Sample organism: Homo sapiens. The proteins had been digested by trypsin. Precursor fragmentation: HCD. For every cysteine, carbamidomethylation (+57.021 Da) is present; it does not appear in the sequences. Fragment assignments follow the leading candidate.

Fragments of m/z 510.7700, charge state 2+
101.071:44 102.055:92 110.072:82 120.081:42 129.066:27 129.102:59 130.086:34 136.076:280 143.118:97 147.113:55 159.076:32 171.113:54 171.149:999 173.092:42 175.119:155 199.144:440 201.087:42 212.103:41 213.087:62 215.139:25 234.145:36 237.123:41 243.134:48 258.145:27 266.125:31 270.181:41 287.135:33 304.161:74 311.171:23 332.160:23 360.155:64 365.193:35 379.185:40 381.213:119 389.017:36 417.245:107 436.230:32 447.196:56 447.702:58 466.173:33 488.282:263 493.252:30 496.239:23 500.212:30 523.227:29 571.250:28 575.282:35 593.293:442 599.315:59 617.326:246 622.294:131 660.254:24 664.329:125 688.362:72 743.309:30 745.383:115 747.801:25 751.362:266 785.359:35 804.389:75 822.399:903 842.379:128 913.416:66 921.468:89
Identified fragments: 120.081 [immonium F] | 129.102 [y1-H2O] | 130.086 [y1-NH3] | 143.118 [int. VA-CO] | 147.113 [y1] | 159.076 [int. AS] | 171.113 [int. VA] | 171.149 [a2] | 199.144 [b2] | 213.087 [int. PD] | 234.145 [y2] | 258.145 [int. VAS] | 270.181 [b3] | 360.155 [int. PDF] | 381.213 [y3] | 496.239 [y4] | 575.282 [y5-H2O] | 593.293 [y5] | 664.329 [y6] | 751.362 [y7] | 804.389 [y8-H2O] | 822.399 [y8] | 921.468 [y9]
Top hit: VVASAPDFSK
Certainty: 99%
Competing matches: none close
Modifications: none | Elemental formula: C46H73N11O15 | Matched intensity: 59% | Bonds covered: 9 of 9 | Protein's organism: Homo sapiens | Observed mass: 1019.525 Da | Residues whose order the peaks leave open: none